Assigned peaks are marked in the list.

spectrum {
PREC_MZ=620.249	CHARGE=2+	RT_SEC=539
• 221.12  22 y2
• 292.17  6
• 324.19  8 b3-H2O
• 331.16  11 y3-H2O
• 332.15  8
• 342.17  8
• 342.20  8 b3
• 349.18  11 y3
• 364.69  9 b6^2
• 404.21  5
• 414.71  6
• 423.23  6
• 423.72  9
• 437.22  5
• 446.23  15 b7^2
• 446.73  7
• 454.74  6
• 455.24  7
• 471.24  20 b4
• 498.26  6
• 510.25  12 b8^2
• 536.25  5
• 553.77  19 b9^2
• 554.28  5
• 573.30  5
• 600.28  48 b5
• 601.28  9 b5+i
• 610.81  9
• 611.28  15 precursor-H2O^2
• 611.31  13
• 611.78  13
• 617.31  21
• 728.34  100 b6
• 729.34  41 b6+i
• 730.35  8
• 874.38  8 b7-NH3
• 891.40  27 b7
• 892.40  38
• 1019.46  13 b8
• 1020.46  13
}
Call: HGFEEQYQSD [0.99]
Modifications: none
Backbone bonds with an ion: 7 of 9
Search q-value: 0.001
Organism: Saccharomyces cerevisiae
Specificity: one end was not made by the enzyme
Order not fixed by the main ion series: H1-F3

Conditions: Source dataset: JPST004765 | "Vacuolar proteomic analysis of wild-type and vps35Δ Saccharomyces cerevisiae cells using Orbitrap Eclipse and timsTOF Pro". Source organism: Saccharomyces cerevisiae. Recorded for this sample: strain: BY4741; material: isolated vacuoles; genotype: wild type; time: stationary phase. The proteins underwent trypsin digestion. Low-resolution MS/MS; allow 0.5 m/z on fragment masses.